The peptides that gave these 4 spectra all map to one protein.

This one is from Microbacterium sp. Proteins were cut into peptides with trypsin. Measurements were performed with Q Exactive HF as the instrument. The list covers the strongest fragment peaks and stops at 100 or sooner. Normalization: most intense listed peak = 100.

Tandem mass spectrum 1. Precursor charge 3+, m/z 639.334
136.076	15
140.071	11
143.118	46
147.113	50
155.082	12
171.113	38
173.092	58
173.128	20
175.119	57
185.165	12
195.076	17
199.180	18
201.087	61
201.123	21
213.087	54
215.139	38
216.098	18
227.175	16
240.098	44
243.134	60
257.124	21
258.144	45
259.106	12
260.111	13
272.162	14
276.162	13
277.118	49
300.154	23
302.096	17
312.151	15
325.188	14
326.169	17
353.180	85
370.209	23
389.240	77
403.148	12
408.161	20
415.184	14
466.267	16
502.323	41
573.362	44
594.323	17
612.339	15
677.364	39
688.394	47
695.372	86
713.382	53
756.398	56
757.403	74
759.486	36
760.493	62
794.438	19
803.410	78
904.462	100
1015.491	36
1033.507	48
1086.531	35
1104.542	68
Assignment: QQLLETVAETDDALLEK (99%)
Fragment assignments: y8 904.462 | b6-H2O 695.372 | b3-NH3 353.180 | y7 803.410 | y3 389.240 | y10 1104.542 | internal AE 201.087 | internal LE 243.134 | internal AE-CO 173.092 | b6 713.382 | y1 147.113 | y9 1033.507 | y6 688.394 | internal VA-CO 143.118 | y2-H2O 258.144 | y5 573.362 | b2-NH3 240.098 | y4 502.323 | internal LE-CO 215.139 | internal VA 171.113 | y9-H2O 1015.491 | y10-H2O 1086.531 | b3 370.209 | internal VAE 300.154 | internal TV 201.123 | b2 257.124 | internal TV-CO 173.128 | b7-H2O 794.438 | internal LL-CO 199.180 | internal DDA 302.096 | b5-H2O 594.323 | internal LL 227.175 | b4-NH3 466.267 | b5 612.339 | internal DDAL 415.184 | internal TVA 272.162 | internal TDDA 403.148

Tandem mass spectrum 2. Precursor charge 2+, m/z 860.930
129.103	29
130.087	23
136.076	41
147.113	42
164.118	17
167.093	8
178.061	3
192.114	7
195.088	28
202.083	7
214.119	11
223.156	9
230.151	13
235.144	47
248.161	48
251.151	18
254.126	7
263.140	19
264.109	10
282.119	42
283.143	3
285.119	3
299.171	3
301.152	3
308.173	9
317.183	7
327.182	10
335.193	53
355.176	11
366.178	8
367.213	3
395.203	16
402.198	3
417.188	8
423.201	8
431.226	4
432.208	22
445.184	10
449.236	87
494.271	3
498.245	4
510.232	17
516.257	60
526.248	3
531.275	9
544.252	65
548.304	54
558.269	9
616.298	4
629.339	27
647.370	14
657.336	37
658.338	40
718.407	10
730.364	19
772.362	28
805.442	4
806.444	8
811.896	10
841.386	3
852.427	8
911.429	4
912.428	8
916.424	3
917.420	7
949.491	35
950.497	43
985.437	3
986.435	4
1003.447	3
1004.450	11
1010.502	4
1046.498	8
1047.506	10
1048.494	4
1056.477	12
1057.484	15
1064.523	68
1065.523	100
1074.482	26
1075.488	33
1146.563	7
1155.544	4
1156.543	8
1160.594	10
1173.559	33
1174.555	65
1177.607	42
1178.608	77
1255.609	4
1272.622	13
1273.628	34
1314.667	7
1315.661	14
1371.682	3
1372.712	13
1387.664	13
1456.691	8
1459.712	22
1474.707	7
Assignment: VYSGHLDSGSAVVNSTK (99%)
Fragment assignments: y4 449.236 | y11 1064.523 | b5 544.252 | a5 516.257 | y5 548.304 | y3 335.193 | y2 248.161 | a2 235.144 | y1 147.113 | internal SGH 282.119 | y12 1177.607 | immonium Y 136.076 | b6 657.336 | y10 949.491 | b11 M+1 1075.488 | b12 1173.559 | y1-H2O 129.103 | internal GH 195.088 | b7 772.362 | a6 629.339 | b11 1074.482 | y1-NH3 130.087 | y4-NH3 432.208 | b2 263.140 | internal HL 251.151 | internal SGHL 395.203 | b11-H2O M+1 1057.484 | y6 647.370 | b13 1272.622 | y2-H2O 230.151 | b11-H2O 1056.477 | internal VN 214.119 | y7 718.407 | a11 M+1 1047.506 | internal SGH-H2O 264.109 | internal YSGH 445.184 | internal HL-CO 223.156 | internal GHL 308.173 | y5-NH3 531.275 | internal GH-CO 167.093 | internal HLD 366.178 | internal GHLD 423.201 | a11 1046.498 | y3-H2O 317.183 | y13 1314.667 | internal NS 202.083 | b12-H2O 1155.544 | b10-H2O M+1 986.435 | y8 805.442 | y4-H2O 431.226 | internal VNS 301.152 | b10-H2O 985.437 | b9 916.424 | b8-H2O 841.386 | b10 1003.447 | internal VNST 402.198 | y14 1371.682

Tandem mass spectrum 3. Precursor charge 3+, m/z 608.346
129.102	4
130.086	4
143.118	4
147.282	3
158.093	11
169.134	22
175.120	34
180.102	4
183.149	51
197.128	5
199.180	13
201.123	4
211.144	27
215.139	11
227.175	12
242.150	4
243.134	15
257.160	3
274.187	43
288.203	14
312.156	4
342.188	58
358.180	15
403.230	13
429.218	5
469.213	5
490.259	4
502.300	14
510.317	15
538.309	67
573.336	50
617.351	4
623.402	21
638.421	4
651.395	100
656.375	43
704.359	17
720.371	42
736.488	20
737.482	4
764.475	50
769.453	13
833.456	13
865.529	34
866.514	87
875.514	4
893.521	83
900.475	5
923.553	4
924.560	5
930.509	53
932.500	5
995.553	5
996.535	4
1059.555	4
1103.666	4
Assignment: RANPVLLEPLM(ox)AVEVR (99%)
Fragment assignments: b6 651.395 | y8-CH4SO 866.514 | b8 893.521 | b5 538.309 | b3 342.188 | y8 930.509 | internal PL-CO 183.149 | b7 764.475 | y5 573.336 | y2 274.187 | y6-CH4SO 656.375 | y6 720.371 | y1 175.120 | a8 865.529 | internal PL 211.144 | internal PV-CO 169.134 | a6 623.402 | a7 736.488 | internal PLM(ox) 358.180 | internal LE 243.134 | a5 510.317 | y4 502.300 | y3 403.230 | internal LL-CO 199.180 | y7 833.456 | y7-CH4SO 769.453 | internal LL 227.175 | internal LE-CO 215.139 | y1-NH3 158.093 | y9-CH4SO 995.553 | internal PV 197.128 | internal PLM(ox)A 429.218 | b10 1103.666 | y9 1059.555 | b8-H2O 875.514 | y2-NH3 257.160
Apparently also in the isolation window: KPVTVLIGDPVDVSDLR/3 at m/z 608.35, with y2 288.203 | y4 490.259 | b6 638.421 | y6 704.359 | y8 900.475 | b9 923.553

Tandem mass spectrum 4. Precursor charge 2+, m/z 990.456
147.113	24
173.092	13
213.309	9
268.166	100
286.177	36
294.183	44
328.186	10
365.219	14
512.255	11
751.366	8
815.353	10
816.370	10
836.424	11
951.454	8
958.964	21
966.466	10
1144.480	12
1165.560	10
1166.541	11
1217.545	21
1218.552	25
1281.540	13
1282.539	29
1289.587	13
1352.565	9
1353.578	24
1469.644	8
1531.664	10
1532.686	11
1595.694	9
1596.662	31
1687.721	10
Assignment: ATIVDGAAHDVDSSEM(ox)AFK (99%)
Fragment assignments: b3-H2O 268.166 | y2 294.183 | b3 286.177 | y11-CH4SO M+1 1218.552 | y1 147.113 | y11-CH4SO 1217.545 | y3 365.219 | b2 173.092 | y11 1281.540 | y10 1144.480 | y4 512.255 | b9 836.424 | b12 1165.560 | y15-CH4SO 1531.664 | internal IVD 328.186 | y7 815.353 | y12 1352.565 | y15 1595.694 | y7-CH4SO 751.366 | b10 951.454

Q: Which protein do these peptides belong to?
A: Elongation factor G (fusA, A0A4Y4B0X9, Microbacterium maritypicum).

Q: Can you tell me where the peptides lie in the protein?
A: QQLLETVAETDDALLEK (220-236), VYSGHLDSGSAVVNSTK (338-354), ATIVDGAAHDVDSSEMAFK (575-593), RANPVLLEPLMAVEVR (606-621).

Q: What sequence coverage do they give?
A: Residue count: 69 covered of 704 total (10%).